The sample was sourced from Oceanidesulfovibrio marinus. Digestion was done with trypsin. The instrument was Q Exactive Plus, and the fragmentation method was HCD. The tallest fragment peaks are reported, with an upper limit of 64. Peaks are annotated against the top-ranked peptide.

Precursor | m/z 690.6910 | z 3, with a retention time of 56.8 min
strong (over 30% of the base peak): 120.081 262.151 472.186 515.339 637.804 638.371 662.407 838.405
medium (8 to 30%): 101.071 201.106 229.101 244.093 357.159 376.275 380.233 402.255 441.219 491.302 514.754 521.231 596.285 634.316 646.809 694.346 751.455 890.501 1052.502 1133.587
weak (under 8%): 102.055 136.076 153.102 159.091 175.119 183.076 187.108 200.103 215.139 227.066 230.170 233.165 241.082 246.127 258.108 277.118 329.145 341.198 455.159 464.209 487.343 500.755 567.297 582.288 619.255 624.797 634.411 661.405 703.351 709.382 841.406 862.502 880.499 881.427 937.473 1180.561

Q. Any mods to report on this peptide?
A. Yes - a TMT 6/10/11-plex tag on the N-terminus.

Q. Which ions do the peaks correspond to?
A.
m/z 175.119: y1
m/z 262.151: y2
m/z 464.209: y4
m/z 521.231: y5
m/z 634.316: y6
m/z 838.405: y8
m/z 937.473: y9
m/z 1052.502: y10
m/z 1180.561: y11
m/z 402.255: b2
m/z 515.339: b3
m/z 662.407: b4
m/z 890.501: b6
m/z 1133.587: b8
m/z 487.343: a3
m/z 634.411: a4
m/z 862.502: a6
m/z 201.106: internal-PM-CO
m/z 229.101: internal-PM
m/z 244.093: internal-QD
m/z 357.159: internal-PMQ
m/z 472.186: internal-PMQD
m/z 101.071: immonium Q
m/z 120.081: immonium F
m/z 230.170: intact tag

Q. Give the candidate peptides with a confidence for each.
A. (+229.16)-TALFPMQDVFGLGSDSR 99%
Likely co-fragmented peptide: (+229.16)-DHAGVGDFYTLFEAQEIFDK(+229.16)/4 at m/z 690.86, with y1 376.275, y2 491.302, y3 638.371, b5 709.382, y4 751.455, y5 880.499, b7 881.427